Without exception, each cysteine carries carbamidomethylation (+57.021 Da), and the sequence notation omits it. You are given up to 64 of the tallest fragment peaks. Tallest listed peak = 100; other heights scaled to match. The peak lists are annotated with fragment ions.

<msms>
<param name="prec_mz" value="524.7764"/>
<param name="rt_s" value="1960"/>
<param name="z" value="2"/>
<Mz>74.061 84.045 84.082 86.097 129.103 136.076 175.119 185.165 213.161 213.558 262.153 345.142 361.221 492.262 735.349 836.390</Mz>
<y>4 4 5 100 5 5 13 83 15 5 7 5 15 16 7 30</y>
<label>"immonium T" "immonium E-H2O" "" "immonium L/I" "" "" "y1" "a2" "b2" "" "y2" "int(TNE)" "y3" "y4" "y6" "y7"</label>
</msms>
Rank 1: LVTNEMVSR [firm]
Mods: none
Theoretical neutral mass: 1047.5383 Da
Share of listed intensity explained: 94%

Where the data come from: The sample under study is from Microbacterium sp. LEw-1055. The sample: strain: Viu22. The sample was digested using trypsin. The instrument in this experiment was Q Exactive HF.